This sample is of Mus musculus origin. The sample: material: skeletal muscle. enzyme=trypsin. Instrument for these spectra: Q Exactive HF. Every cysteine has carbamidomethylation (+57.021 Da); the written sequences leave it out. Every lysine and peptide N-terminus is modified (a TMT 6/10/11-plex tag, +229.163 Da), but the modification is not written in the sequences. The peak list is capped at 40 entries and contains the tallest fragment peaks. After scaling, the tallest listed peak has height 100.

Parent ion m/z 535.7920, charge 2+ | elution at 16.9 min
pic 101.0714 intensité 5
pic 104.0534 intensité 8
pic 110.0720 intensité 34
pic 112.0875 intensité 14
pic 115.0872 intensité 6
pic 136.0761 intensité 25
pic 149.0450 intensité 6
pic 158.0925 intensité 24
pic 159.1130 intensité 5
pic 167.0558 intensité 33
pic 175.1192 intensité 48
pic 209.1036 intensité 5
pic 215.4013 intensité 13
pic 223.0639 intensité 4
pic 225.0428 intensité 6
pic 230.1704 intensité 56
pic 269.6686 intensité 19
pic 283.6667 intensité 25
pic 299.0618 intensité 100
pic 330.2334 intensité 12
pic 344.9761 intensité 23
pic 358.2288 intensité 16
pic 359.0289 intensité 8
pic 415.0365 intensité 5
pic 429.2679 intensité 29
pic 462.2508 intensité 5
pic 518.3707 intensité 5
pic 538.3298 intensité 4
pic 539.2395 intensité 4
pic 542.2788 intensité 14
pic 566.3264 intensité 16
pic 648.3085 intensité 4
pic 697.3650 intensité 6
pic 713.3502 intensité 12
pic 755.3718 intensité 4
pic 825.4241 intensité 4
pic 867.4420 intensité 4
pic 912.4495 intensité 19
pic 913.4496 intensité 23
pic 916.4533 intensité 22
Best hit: QAHMQAR
Confidence: 99%
Modifications: only the fixed ones; Precursor error: +3.8 ppm; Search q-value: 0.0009; Observed mass: 1069.569 Da
Peak annotations:
101.0714 imm Q
104.0534 imm M
110.0720 imm H
112.0875 imm R-NH3
158.0925 y1-NH3
175.1192 y1
230.1704 intact tag
330.2334 a1
358.2288 b1
429.2679 b2
538.3298 a3
566.3264 b3
697.3650 b4
713.3502 y6
825.4241 b5